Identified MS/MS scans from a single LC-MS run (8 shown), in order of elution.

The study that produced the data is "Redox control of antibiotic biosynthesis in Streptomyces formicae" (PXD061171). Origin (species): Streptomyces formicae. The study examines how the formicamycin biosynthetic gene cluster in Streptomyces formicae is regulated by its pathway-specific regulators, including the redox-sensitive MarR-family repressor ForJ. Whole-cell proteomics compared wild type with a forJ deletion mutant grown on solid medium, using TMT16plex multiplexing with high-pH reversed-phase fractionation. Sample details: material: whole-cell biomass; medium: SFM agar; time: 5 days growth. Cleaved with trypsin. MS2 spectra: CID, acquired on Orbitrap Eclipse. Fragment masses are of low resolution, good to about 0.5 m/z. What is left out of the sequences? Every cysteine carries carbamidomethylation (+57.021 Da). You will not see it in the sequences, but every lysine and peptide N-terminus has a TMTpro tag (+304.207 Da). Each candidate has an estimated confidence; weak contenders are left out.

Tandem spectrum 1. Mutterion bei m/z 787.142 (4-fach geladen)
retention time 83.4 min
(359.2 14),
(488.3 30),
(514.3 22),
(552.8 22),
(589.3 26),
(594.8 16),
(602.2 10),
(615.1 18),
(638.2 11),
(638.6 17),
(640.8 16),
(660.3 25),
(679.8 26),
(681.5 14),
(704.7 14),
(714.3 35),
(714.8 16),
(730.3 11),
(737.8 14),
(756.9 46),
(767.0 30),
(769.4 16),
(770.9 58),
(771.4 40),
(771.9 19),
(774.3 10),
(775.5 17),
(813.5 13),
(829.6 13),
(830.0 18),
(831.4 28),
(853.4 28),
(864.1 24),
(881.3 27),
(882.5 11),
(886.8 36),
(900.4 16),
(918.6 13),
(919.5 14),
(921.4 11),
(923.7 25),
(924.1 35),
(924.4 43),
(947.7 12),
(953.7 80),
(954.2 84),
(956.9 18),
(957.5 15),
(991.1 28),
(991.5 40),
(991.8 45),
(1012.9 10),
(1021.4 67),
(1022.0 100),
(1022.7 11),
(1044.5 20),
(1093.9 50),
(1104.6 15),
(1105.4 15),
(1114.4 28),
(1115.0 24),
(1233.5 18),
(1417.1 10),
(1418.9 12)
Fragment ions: 1021.4 [b13(2+)], 770.9 [b8(2+)], 714.3 [b7(2+)], 767.0 [y17(3+)], 488.3 [y4], 1114.4 [b14(2+)], 589.3 [y5], 660.3 [y6], 864.1 [b10(2+)], 552.8 [y9(2+)], 956.9 [b12(2+)], 1233.5 [y10], 640.8 [b6(2+)], 900.4 [y8-18], 1104.6 [y9], 359.2 [y3], 918.6 [y8], 921.4 [b11(2+)]
Sequences that fit:
  DPESDKFIGEDAEWEEATEALR (0.99)

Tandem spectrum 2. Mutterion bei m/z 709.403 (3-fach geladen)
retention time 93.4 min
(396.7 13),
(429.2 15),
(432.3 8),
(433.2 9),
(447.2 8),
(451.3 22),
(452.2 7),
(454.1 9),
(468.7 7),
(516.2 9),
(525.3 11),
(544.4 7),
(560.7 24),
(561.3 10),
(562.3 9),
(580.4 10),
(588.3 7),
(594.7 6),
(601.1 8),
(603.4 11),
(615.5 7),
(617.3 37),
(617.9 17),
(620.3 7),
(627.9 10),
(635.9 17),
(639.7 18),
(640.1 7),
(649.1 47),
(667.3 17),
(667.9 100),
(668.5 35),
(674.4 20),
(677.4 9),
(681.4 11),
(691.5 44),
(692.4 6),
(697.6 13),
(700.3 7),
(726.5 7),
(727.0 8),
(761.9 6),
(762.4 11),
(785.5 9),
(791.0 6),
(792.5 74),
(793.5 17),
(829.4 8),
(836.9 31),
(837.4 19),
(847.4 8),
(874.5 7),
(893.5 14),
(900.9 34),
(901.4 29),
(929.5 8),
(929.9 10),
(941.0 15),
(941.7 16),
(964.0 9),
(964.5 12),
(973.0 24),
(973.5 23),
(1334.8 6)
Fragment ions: 667.9 [b10(2+)], 792.5 [y4], 691.5 [b4-18], 617.3 [b9(2+)], 560.7 [b8(2+)], 451.3 [y1], 793.5 [y4+i], 893.5 [y5], 396.7 [y4(2+)], 681.4 [a4], 525.3 [b7(2+)], 580.4 [y2], 433.2 [y1-18], 677.4 [y3-18], 829.4 [b13-18(2+)], 847.4 [y13(2+)], 447.2 [y5(2+)], 452.2 [y1+i], 544.4 [b3-18], 692.4 [b4-18+i], 1334.8 [b10]
Sequences that fit:
  EAGFNLLALTPDEK (0.90)

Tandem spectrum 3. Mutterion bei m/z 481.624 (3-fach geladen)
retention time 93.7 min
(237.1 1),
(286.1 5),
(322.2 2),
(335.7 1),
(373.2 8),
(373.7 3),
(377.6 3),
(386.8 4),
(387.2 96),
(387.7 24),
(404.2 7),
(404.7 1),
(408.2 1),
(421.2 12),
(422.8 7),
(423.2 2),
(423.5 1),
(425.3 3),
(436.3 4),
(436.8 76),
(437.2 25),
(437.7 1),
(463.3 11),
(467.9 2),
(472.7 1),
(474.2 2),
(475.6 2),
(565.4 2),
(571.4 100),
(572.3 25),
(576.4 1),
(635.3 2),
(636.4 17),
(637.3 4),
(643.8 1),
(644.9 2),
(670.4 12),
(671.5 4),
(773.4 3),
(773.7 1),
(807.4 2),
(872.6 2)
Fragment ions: 571.4 [y4], 387.2 [b4(2+)], 436.8 [b5(2+)], 572.3 [y4+i], 636.4 [b3], 670.4 [y5], 404.2 [y6(2+)], 286.1 [y4(2+)], 637.3 [b3+i], 671.5 [y5+i], 773.4 [b4], 807.4 [y6], 565.4 [b2]
Sequences that fit:
  LFAHVPWLR (0.99)

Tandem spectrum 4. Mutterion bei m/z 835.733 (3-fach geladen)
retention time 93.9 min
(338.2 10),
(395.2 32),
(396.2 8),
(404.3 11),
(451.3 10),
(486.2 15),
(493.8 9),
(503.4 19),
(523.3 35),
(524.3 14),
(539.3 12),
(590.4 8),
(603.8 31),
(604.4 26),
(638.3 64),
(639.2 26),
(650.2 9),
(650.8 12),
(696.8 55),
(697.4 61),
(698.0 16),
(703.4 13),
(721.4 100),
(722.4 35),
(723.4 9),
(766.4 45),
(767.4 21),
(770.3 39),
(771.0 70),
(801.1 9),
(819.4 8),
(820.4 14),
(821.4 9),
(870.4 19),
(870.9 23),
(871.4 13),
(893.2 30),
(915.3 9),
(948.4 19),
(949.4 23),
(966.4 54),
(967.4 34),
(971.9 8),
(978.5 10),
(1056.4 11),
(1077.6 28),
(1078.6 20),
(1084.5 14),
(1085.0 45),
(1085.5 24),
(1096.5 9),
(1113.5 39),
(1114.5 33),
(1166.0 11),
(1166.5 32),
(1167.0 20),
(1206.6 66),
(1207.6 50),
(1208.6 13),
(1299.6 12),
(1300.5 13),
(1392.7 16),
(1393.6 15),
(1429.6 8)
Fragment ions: 721.4 [b4], 1206.6 [b8], 638.3 [y5], 696.8 [b9(2+)], 966.4 [y8], 1207.6 [b8+i], 766.4 [y6], 1085.0 [b16(2+)], 770.3 [b10(2+)], 1113.5 [y9], 523.3 [y4], 722.4 [b4+i], 967.4 [y8+i], 1114.5 [y9+i], 1166.5 [b17(2+)], 395.2 [y3], 893.2 [y14(2+)], 1077.6 [b7], 639.2 [y5+i], 949.4 [y8-17 or y15-18(2+)], 767.4 [y6+i], 1078.6 [b7+i], 503.4 [b2], 948.4 [y8-18], 870.4 [b12(2+)], 1392.7 [b9], 1393.6 [b9+i], 820.4 [y7-17], 524.3 [y4+i], 703.4 [b4-18], 1299.6 [y10], 650.8 [y10(2+)], 404.3 [b1], 338.2 [y2], 978.5 [b6], 1096.5 [y9-17], 821.4 [y7-17+i], 396.2 [y3+i], 590.4 [b3], 819.4 [y7-18]
Sequences that fit:
  VVSMPCVEWFEAQDQGYR (0.99)

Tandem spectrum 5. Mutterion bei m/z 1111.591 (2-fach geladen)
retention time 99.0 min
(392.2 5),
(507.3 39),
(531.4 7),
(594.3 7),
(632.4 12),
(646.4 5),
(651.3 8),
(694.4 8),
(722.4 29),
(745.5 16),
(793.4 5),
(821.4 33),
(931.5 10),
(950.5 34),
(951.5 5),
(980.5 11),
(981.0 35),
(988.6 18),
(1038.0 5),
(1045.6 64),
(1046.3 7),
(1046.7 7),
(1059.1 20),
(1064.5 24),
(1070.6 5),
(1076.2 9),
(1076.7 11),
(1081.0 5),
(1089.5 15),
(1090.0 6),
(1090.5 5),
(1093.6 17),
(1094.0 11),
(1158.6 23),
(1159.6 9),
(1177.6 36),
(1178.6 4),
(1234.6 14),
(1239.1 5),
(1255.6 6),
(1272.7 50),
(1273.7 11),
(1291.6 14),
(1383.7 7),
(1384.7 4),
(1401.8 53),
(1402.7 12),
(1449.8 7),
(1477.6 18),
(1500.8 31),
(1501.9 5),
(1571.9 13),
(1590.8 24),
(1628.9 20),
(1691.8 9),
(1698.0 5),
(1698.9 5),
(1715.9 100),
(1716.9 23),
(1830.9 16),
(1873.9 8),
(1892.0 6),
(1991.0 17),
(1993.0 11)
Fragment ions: 1715.9 [y17], 1045.6 [y10], 1401.8 [y13], 1272.7 [y12], 507.3 [b2], 1177.6 [b9], 950.5 [b7], 821.4 [b6], 1500.8 [y14], 722.4 [b5], 1064.5 [b8], 1590.8 [b13], 1716.9 [y17+i], 1158.6 [y11], 1628.9 [y16], 988.6 [y9], 1477.6 [b12], 1991.0 [b17], 1830.9 [y18], 745.5 [y7], 1291.6 [b11], 1234.6 [b10], 1571.9 [y15], 632.4 [y6], 1402.7 [y13+i], 931.5 [y8], 1691.8 [b14], 651.3 [b4], 694.4 [a5], 1873.9 [b16-18], 594.3 [b3], 1383.7 [y13-18], 1449.8 [a12], 531.4 [y5], 1892.0 [b16], 1255.6 [y12-17], 1501.9 [y14+i], 1698.0 [y17-18], 793.4 [a6], 951.5 [b7+i], 392.2 [b1], 1178.6 [b9+i]
Sequences that fit:
  SDSGAVENLGGWLTTVVGR (0.99)

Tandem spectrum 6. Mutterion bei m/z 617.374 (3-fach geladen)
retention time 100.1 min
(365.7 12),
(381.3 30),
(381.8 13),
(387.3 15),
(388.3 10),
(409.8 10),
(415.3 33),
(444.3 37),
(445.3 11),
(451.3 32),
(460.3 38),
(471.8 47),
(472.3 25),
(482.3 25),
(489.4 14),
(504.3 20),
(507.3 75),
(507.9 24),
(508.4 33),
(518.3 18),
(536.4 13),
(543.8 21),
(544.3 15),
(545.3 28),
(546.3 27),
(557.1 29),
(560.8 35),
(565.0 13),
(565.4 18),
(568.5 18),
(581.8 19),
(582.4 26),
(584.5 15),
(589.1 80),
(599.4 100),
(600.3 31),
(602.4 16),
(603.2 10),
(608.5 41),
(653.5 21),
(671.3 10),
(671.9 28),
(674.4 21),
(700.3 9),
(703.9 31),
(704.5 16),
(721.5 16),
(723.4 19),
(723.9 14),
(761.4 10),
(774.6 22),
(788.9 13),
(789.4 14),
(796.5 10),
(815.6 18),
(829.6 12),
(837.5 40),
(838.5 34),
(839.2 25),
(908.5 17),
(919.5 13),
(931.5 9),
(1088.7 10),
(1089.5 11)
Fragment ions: 589.1 [b8(2+)], 507.3 [b7(2+)], 837.5 [y7], 444.3 [y4], 560.8 [y10(2+)], 703.9 [b10(2+)], 545.3 [y5], 674.4 [y6], 653.5 [b9(2+)], 504.3 [a2], 908.5 [y8], 387.3 [y3], 788.9 [b12(2+)], 829.6 [b5], 445.3 [y4+i]
Sequences that fit:
  VQVVVLAYETGLVR (0.90)

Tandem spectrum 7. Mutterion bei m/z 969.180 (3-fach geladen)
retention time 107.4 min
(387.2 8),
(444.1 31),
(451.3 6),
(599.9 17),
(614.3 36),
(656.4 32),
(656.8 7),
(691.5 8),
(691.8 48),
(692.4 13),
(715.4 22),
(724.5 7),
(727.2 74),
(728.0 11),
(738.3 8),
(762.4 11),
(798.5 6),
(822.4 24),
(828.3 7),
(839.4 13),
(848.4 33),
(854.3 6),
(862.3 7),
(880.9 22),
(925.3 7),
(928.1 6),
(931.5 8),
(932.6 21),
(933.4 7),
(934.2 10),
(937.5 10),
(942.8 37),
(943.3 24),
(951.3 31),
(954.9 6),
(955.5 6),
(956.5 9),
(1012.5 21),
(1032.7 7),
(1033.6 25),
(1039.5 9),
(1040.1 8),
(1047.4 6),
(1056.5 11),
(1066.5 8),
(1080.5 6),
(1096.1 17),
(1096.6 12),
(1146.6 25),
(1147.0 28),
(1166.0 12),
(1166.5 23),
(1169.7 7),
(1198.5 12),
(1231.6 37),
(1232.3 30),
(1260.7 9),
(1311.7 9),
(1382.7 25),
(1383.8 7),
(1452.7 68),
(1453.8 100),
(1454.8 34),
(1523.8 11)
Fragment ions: 1453.8 [b11], 727.2 [y14(2+)], 1452.7 [y14], 691.8 [b10(2+)], 1231.6 [b21(2+)], 614.3 [y6], 1454.8 [b11+i], 656.4 [b9(2+)], 444.1 [y4], 1147.0 [b19(2+)], 1382.7 [b10], 715.4 [y7], 1012.5 [b7], 599.9 [b8(2+)], 1096.1 [b18(2+)], 1198.5 [b8], 1166.0 [y22(2+) or b20-18(2+)], 1523.8 [y15], 762.4 [y15(2+)], 1056.5 [y10], 937.5 [b6-18], 1311.7 [b9], 1260.7 [b22(2+)], 1039.5 [b17(2+) or y10-17], 387.2 [y3], 691.5 [b4], 828.3 [y8], 1383.8 [b10+i], 1169.7 [y11], 955.5 [b6]
Sequences that fit:
  ATVDYTGWLAAPEGLDLLTGLGPDR (0.99)

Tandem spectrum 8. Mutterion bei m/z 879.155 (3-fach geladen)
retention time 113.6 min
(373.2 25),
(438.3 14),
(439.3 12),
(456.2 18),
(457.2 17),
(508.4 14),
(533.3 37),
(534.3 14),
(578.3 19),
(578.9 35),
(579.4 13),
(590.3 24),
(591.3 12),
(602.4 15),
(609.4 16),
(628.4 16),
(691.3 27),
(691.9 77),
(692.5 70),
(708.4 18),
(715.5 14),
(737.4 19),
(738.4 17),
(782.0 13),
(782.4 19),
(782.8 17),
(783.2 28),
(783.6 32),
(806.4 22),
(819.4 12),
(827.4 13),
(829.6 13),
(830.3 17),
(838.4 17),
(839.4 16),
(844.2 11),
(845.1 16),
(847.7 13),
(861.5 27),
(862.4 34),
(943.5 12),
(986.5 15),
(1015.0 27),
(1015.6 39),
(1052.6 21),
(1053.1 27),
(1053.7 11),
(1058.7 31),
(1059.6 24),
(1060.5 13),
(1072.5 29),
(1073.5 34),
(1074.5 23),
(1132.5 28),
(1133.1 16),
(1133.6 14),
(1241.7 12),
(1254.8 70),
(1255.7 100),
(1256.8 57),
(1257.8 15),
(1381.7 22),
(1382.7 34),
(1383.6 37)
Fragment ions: 1254.8 [b9], 533.3 [y4], 1058.7 [b7], 1072.5 [y9], 691.3 [y12(2+)], 373.2 [y3], 590.3 [y5], 1059.6 [b7+i], 1381.7 [y12], 1052.6 [b17(2+)], 782.4 [b12(2+)], 737.4 [y6], 838.4 [y7], 602.4 [b3], 534.3 [y4+i], 715.5 [b4], 591.3 [y5+i], 943.5 [b6]
Sequences that fit:
  LAILLDDPVPLVSFTFGCPTR (0.99)